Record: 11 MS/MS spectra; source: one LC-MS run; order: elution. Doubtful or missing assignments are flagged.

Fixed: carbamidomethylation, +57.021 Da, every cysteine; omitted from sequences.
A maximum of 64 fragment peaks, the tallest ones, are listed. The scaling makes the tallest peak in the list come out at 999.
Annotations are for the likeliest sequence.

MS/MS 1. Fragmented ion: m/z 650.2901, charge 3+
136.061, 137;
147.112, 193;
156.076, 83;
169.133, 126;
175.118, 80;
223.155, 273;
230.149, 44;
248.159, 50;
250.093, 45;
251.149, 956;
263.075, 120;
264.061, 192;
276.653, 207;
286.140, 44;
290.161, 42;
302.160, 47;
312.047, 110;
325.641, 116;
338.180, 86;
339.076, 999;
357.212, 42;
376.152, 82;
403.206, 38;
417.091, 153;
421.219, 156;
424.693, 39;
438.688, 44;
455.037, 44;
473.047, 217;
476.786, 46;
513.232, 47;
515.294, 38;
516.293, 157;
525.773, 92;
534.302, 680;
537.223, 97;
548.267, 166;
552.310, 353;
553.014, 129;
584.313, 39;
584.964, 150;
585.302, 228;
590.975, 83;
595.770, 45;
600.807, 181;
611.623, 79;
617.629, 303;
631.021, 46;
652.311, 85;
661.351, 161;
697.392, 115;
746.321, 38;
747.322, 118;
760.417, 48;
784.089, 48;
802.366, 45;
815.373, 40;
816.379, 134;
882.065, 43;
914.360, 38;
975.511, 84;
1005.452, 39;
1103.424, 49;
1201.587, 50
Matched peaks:
- 147.11: y1 +K
- 248.16: y2 +T
- 548.27: y5 +GEN
- 661.35: y6 +I
- 760.42: y7 +V
- 975.51: y9 +SQ
- 1201.59: y11 +PE
- 230.15: y2-H2O
- 325.64: b5-H3PO4²⁺
- 747.32: b6-H3PO4
- 438.69: b7-H3PO4²⁺
- 595.77: b10-H3PO4²⁺
- 652.31: b11-H3PO4²⁺
- 802.37: b14-H3PO4²⁺
- 617.63: prec-H3PO4³⁺
ID: T(+79.97)RSRS(+79.97)PESQVIGENTK
Match probability: 50%
Close rivals: TRS(+79.97)RS(+79.97)PESQVIGENTK 40%; T(+79.97)RS(+79.97)RSPESQVIGENTK 10%
Organism: Macaca mulatta

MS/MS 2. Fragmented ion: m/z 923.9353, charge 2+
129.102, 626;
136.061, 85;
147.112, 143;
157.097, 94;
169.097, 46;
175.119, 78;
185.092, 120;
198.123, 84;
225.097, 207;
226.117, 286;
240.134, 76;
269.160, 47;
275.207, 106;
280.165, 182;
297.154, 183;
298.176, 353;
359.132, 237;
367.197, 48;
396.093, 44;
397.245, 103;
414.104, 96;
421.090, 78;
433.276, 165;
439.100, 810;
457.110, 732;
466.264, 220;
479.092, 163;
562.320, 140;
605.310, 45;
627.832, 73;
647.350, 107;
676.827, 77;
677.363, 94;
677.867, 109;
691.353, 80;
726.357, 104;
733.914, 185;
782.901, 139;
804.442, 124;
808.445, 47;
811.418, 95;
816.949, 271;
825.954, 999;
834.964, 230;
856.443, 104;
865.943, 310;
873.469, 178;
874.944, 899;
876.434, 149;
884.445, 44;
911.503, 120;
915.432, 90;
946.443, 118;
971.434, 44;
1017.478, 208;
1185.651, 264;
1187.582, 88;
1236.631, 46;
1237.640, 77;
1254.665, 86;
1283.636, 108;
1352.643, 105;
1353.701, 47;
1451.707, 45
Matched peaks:
- 147.11: y1 +K
- 275.21: y2 +K
- 433.28: y4 +GT
- 562.32: y5 +E
- 691.35: y6 +E
- 804.44: y7 +L
- 971.43: y8 +S(+79.97)
- 1283.64: y11 +PSK
- 185.09: b2 +SP
- 298.18: b3 +L
- 397.25: b4 +V
- 876.43: b8
- 129.10: y1-H2O
- 873.47: y8-H3PO4
- 1185.65: y11-H3PO4
- 1352.64: y12-H3PO4
- 676.83: y12-H3PO4²⁺
- 1451.71: y13-H3PO4
- 726.36: y13-H3PO4²⁺
- 782.90: y14-H3PO4²⁺
- 280.17: b3-H2O
- 466.26: b5-H3PO4
- 1187.58: b11-H3PO4
- 157.10: a2
- 874.94: prec-H3PO4²⁺
- 915.43: prec-NH3²⁺
ID: SPLVS(+79.97)PSKS(+79.97)LEEGTKK
Match probability: 98%
Matched intensity: 41% | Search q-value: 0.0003 | Organism: Macaca mulatta

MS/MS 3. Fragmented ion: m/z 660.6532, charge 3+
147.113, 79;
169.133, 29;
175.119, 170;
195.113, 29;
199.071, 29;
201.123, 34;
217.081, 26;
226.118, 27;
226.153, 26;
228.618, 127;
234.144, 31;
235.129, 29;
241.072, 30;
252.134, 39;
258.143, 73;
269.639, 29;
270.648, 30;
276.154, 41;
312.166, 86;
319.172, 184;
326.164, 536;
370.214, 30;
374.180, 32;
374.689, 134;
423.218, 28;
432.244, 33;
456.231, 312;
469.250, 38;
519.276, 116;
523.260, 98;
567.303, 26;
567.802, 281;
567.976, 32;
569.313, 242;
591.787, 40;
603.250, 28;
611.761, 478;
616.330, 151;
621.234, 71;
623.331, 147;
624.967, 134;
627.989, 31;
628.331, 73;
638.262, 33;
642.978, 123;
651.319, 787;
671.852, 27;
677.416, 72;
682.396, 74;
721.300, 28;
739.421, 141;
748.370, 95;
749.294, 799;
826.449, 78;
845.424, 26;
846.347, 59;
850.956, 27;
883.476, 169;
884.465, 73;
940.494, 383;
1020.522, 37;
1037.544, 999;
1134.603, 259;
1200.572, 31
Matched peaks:
- 175.12: y1 +R
- 319.17: y3 +GS
- 456.23: y4 +H
- 228.62: y4²⁺
- 569.31: y5 +L
- 682.40: y6 +L
- 739.42: y7 +G
- 370.21: y7²⁺
- 826.45: y8 +S
- 883.48: y9 +G
- 940.49: y10 +G
- 1037.54: y11 +P
- 519.28: y11²⁺
- 1134.60: y12 +P
- 567.80: y12²⁺
- 616.33: y13²⁺ +P
- 567.30: y17³⁺
- 621.23: b5
- 749.29: b6 +Q
- 846.35: b7 +P
- 276.15: y5-H2O²⁺
- 1020.52: y11-NH3
- 671.85: y14-NH3²⁺
- 523.26: b5-H3PO4
- 651.32: b6-H3PO4
- 326.16: b6-H3PO4²⁺
- 748.37: b7-H3PO4
- 374.69: b7-H3PO4²⁺
- 845.42: b8-H3PO4
- 423.22: b8-H3PO4²⁺
- 1200.57: b13-H3PO4
- 721.30: a6
- 627.99: prec-H3PO4³⁺
- 195.11: PP internal
- 226.12: QP internal
- 252.13: PPG internal
- 258.14: SGL internal
- 469.25: PSRQ internal
ID: (+42.01)-AS(+79.97)PSRQPPPGGSGLLHGSR
Match probability: 85%
Close rivals: (+42.01)-ASPS(+79.97)RQPPPGGSGLLHGSR 15%
Matched intensity: 79%

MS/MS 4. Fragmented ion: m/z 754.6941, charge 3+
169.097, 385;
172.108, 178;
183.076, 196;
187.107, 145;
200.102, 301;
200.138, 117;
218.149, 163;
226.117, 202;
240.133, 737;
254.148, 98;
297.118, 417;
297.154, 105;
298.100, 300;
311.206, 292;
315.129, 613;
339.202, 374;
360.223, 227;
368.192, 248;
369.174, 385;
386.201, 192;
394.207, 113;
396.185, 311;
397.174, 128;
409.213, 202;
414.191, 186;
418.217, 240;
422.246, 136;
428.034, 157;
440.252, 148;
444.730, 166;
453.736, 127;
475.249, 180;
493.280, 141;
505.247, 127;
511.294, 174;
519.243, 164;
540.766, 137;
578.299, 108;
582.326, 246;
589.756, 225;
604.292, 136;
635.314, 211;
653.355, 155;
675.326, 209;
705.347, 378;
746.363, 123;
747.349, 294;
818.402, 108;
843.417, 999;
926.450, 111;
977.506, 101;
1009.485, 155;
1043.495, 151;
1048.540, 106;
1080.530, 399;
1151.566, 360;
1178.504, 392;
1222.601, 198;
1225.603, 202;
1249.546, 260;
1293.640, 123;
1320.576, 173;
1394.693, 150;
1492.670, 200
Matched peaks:
- 218.15: y2 +AK
- 360.22: y4 +AA
- 475.25: y5 +D
- 604.29: y6 +E
- 675.33: y7 +A
- 746.36: y8 +A
- 843.42: y9 +P
- 200.10: b2 +QA
- 315.13: b3 +D
- 200.14: y2-H2O
- 926.45: y10-H3PO4
- 1178.50: y12-H2O
- 589.76: y12-H2O²⁺
- 1249.55: y13-H2O
- 1320.58: y14-H2O
- 1492.67: y16-H2O
- 183.08: b2-NH3
- 297.12: b3-H2O
- 298.10: b3-NH3
- 396.19: b4-H2O
- 397.17: b4-NH3
- 635.31: b7-H2O
- 977.51: b11-H2O
- 1048.54: b12-H2O
- 172.11: a2
- 169.10: PA internal
- 240.13: PAA internal
- 339.20: VPAA internal
- 369.17: PAAE internal
- 440.25: PAAVT internal
ID: QADVPAAVTAAAATT(+79.97)PAAEDAAAK
Match probability: 60%
Close rivals: QADVPAAVT(+79.97)AAAATTPAAEDAAAK 25%; QADVPAAVTAAAAT(+79.97)TPAAEDAAAK 5%

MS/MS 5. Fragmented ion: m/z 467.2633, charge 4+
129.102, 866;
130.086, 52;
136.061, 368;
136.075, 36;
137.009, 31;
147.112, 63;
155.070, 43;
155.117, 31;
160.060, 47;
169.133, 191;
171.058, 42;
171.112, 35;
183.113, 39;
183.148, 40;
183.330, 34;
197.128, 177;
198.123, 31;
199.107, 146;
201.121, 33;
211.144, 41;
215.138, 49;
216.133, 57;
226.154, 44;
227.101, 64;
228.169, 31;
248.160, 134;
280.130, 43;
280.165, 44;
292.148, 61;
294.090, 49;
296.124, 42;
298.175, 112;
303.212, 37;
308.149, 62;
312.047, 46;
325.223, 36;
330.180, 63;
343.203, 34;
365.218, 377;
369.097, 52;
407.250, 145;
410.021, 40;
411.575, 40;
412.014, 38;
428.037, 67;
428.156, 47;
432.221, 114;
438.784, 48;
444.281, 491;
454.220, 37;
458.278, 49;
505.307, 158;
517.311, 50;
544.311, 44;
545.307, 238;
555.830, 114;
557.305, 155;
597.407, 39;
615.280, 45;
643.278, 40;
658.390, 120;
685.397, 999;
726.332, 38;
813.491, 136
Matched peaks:
- 147.11: y1 +K
- 303.21: y2 +R
- 517.31: y4 +VD
- 685.40: y6 +PA
- 343.20: y6²⁺
- 813.49: y7 +K
- 407.25: y7²⁺
- 505.31: y9²⁺ +PV
- 555.83: y10²⁺ +T
- 216.13: b2 +SK
- 643.28: b5 +S(+79.97)FL
- 129.10: y1-H2O
- 130.09: y1-NH3
- 198.12: b2-H2O
- 199.11: b2-NH3
- 432.22: b4-H3PO4
- 545.31: b5-H3PO4
- 658.39: b6-H3PO4
- 280.17: TPV-H2O internal
- 298.18: TPV internal
- 325.22: PVK internal
- 428.16: S(+79.97)FL internal
ID: SKS(+79.97)FLITPVKPAVDRK
Match probability: 90%
Close rivals: S(+79.97)KSFLITPVKPAVDRK 5%
Matched intensity: 51% | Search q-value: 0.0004 | Organism: Macaca mulatta

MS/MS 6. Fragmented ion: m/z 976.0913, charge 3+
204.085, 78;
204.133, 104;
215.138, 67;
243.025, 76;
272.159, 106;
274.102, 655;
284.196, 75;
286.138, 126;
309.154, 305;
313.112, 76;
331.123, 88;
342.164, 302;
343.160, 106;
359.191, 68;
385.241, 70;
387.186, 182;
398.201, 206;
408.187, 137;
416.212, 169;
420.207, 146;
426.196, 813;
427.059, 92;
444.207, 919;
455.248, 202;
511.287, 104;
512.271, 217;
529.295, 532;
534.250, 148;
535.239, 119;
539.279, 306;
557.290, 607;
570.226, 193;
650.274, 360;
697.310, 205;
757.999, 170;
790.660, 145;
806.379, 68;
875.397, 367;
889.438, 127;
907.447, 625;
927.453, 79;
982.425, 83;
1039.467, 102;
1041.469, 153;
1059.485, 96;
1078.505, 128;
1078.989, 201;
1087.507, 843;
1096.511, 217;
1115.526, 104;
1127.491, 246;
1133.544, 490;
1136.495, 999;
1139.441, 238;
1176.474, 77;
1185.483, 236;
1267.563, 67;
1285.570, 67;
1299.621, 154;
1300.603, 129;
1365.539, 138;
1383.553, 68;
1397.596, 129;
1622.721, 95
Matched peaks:
- 204.13: y2 +GK
- 420.21: y4 +SE
- 534.25: y5 +N
- 697.31: y6 +Y
- 907.45: y8 +PI
- 1133.54: y10 +PE
- 1397.60: y12 +PS(+79.97)
- 1185.48: y20²⁺
- 274.10: b3 +TGD
- 387.19: b4 +L
- 444.21: b5 +G
- 557.29: b6 +I
- 889.44: y8-H2O
- 1115.53: y10-H2O
- 1299.62: y12-H3PO4
- 1622.72: y14-H3PO4
- 982.43: y17-H3PO4²⁺
- 1136.50: y20-H3PO4²⁺
- 1176.47: y20-H2O²⁺
- 426.20: b5-H2O
- 539.28: b6-H2O
- 359.19: a4
- 416.21: a5
- 529.30: a6
- 284.20: LGI internal
- 286.14: GDL internal
- 309.15: PPN internal
- 313.11: NSE-H2O internal
- 331.12: NSE internal
- 343.16: GDLG internal
- 650.27: PPNPED internal
ID: TGDLGIPPNPEDRS(+79.97)PS(+79.97)PEPIYNSEGK
Match probability: 99%
Matched intensity: 62% | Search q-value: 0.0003

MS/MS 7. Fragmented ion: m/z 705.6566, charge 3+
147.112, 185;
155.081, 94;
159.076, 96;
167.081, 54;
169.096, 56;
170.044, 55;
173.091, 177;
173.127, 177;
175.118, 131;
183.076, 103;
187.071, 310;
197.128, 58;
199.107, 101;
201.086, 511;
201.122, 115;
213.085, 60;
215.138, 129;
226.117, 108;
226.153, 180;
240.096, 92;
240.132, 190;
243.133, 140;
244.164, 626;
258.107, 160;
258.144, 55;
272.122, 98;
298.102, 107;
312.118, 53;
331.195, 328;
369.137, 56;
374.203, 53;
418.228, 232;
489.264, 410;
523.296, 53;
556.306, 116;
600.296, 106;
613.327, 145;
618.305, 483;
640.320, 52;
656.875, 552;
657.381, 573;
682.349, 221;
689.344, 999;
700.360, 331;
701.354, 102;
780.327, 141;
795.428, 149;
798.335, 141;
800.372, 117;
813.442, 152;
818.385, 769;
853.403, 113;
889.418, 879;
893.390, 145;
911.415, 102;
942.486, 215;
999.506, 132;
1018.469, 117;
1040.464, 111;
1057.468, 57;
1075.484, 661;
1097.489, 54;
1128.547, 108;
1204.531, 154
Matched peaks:
- 147.11: y1 +K
- 244.16: y2 +P
- 331.20: y3 +S
- 418.23: y4 +S
- 489.26: y5 +A
- 618.31: y6 +E
- 689.34: y7 +A
- 818.39: y8 +E
- 889.42: y9 +A
- 1018.47: y10 +E
- 1075.48: y11 +G
- 1204.53: y12 +E
- 374.20: b4
- 798.34: b8
- 911.42: b9 +L
- 1040.46: b10 +E
- 1097.49: b11 +G
- 226.15: y2-H2O
- 600.30: y6-H2O
- 800.37: y8-H2O
- 1057.47: y11-H2O
- 556.31: b6-H3PO4
- 613.33: b7-H3PO4
- 700.36: b8-H3PO4
- 780.33: b8-H2O
- 813.44: b9-H3PO4
- 942.49: b10-H3PO4
- 999.51: b11-H3PO4
- 1128.55: b12-H3PO4
- 159.08: AS internal
- 173.09: EA-CO internal
- 173.13: SL-CO internal
- 183.08: EA-H2O internal
- 187.07: EG internal
- 201.09: EA internal
- 201.12: SL internal
- 215.14: LE-CO internal
- 240.10: GEA-H2O internal
- 240.13: LGS-H2O internal
- 243.13: LE internal
- 258.11: GEA internal
- 258.14: LGS internal
- 272.12: AEA internal
ID: SSKAS(+79.97)LGSLEGEAEAEASSPK
Match probability: 85%
Close rivals: S(+79.97)SKASLGSLEGEAEAEASSPK 5%; SS(+79.97)KASLGSLEGEAEAEASSPK 5%
Matched intensity: 78% | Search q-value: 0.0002 | Organism: Macaca mulatta

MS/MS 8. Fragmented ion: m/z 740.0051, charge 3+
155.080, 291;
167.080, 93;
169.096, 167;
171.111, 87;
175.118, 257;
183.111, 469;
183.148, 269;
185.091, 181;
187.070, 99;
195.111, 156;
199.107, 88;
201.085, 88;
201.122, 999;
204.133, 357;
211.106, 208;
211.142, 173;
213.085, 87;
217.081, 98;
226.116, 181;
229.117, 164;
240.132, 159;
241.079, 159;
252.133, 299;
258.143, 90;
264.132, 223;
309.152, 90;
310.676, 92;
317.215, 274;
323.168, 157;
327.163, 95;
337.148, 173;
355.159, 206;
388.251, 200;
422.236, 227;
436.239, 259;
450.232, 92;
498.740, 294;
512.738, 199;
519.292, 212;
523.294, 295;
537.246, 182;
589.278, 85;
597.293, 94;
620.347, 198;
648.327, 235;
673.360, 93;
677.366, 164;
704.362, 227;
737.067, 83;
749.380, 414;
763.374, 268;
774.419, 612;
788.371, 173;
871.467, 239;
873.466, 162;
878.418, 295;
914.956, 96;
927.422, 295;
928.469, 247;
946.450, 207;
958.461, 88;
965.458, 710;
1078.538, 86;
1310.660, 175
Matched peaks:
- 204.13: y2 +GK
- 317.22: y3 +L
- 388.25: y4 +A
- 519.29: y5 +M
- 749.38: y7 +TE
- 878.42: y8 +E
- 965.46: y9 +S
- 1078.54: y10 +L
- 229.12: b2 +EV
- 946.45: y18-H3PO4²⁺
- 211.11: b2-H2O
- 355.16: b4-H2O
- 201.12: a2
- 258.14: a3
ID: EVGSLKDM(+15.99)S(+79.97)PLSETEMALGK
Match probability: 85%
Close rivals: EVGS(+79.97)LKDM(+15.99)SPLSETEMALGK 15%
Matched intensity: 32%

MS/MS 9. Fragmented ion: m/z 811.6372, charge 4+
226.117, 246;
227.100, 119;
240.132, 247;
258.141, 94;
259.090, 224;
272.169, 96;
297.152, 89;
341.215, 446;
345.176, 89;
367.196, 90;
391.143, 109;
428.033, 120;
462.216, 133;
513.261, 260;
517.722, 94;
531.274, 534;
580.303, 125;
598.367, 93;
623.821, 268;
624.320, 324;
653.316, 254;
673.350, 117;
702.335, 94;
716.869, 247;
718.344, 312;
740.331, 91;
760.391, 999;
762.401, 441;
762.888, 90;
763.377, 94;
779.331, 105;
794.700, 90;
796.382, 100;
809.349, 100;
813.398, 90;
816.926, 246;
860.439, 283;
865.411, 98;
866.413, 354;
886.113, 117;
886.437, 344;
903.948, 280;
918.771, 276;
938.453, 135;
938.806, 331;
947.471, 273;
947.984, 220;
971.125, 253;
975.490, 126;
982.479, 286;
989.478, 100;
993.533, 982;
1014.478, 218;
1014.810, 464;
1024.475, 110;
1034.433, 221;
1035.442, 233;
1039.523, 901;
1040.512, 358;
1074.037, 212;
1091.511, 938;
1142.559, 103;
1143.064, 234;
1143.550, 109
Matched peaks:
- 580.30: y12²⁺
- 623.82: y13²⁺ +S
- 673.35: y14²⁺ +V
- 716.87: y15²⁺ +S
- 760.39: y16²⁺ +S
- 816.93: y17²⁺ +I
- 860.44: y18²⁺ +S
- 903.95: y19²⁺ +S
- 947.47: y20²⁺ +S
- 1039.52: y22²⁺ +PS
- 794.70: y24³⁺ +HS(+79.97)
- 918.77: y28³⁺
- 1014.48: y31³⁺ +MGV
- 391.14: b4
- 938.45: y20-H2O²⁺
- 982.48: y21-NH3²⁺
- 1074.04: y23-H3PO4²⁺
- 1142.56: y24-H3PO4²⁺
- 240.13: VSA-H2O internal
- 258.14: VSA internal
- 345.18: SSVA internal
- 624.32: y13²⁺ M+1
- 1014.81: y31³⁺ M+1
- 1143.06: y24-H3PO4²⁺ M+1
ID: MAMGVSALTHS(+79.97)PSSSSISSVSSVASSVGGRPSR
Match probability: 75%
Close rivals: MAMGVS(+79.97)ALTHSPSSSSISSVSSVASSVGGRPSR 10%

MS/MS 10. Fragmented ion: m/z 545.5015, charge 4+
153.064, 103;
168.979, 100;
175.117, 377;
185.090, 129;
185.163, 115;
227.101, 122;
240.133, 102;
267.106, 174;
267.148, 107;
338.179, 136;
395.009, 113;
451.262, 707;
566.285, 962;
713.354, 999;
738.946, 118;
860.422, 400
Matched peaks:
- 175.12: y1 +R
- 338.18: y2 +Y
- 451.26: y3 +L
- 566.29: y4 +D
- 713.35: y5 +F
- 860.42: y6 +F
- 267.11: EH internal
ID: GGTS(+79.97)PTKESKEHFFDLYR
Match probability: 60%
Close rivals: GGTSPTKES(+79.97)KEHFFDLYR 15%; GGTSPT(+79.97)KESKEHFFDLYR 10%; GGT(+79.97)SPTKESKEHFFDLYR 5%

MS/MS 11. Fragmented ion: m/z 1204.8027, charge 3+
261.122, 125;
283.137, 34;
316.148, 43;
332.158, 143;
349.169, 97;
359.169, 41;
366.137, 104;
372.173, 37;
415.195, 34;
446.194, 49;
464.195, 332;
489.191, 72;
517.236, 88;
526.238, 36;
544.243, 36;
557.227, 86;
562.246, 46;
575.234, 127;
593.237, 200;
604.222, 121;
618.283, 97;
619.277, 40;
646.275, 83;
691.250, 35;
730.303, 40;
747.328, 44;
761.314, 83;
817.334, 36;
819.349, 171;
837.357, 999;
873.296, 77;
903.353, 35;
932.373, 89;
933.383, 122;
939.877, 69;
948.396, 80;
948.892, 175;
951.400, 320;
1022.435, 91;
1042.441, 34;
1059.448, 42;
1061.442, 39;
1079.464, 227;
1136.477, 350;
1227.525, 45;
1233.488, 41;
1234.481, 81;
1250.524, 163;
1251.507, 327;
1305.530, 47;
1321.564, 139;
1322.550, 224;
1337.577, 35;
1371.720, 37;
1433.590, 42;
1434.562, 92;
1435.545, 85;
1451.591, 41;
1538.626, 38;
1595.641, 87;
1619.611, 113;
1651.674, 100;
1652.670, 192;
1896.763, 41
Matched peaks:
- 349.17: y3 +DSK
- 464.20: y4 +D
- 593.24: y5 +E
- 837.36: y7 +PF
- 951.40: y8 +N
- 1022.44: y9 +A
- 1079.46: y10 +G
- 1136.48: y11 +G
- 1250.52: y12 +N
- 1321.56: y13 +A
- 1651.67: y17
- 948.40: y19²⁺ +PF
- 283.14: b3 +GQP
- 517.24: b5 +YA
- 618.28: b6 +T
- 747.33: b7 +E
- 819.35: y7-H2O
- 933.38: y8-H2O
- 1061.44: y10-H2O
- 1233.49: y12-NH3
- 817.33: y17-H2O²⁺
- 939.88: y19-NH3²⁺
- 730.30: b7-NH3
- 1619.61: b15-H3PO4
- 261.12: PY internal
- 332.16: PYA internal
- 359.17: NPF internal
- 489.19: PFED internal
- 562.25: PYATE internal
- 604.22: PFEDD internal
- 691.25: PFEDDS internal
- 948.89: y19²⁺ M+1
- 1652.67: y17 M+1
ID: GQPYATEWS(+79.97)DDESGNPFGGSEANGGANPFEDDSK
Match probability: 55%
Close rivals: GQPYATEWSDDES(+79.97)GNPFGGSEANGGANPFEDDSK 35%
Organism: Macaca mulatta

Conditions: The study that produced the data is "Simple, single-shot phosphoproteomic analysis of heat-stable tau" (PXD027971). Species in the dataset: Macaca mulatta and Rattus norvegicus. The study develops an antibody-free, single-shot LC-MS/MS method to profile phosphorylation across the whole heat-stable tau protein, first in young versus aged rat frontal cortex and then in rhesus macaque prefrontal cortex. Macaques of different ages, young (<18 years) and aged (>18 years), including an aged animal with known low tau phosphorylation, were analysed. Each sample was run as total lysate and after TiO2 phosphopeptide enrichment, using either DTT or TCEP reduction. Sample conditions: material: dorsolateral prefrontal cortex; time: 7 years of age; age group: young; extract: heat-stable fraction, TiO2 phosphopeptide enrichment. The proteins had been digested by trypsin. Instrument used: Q Exactive.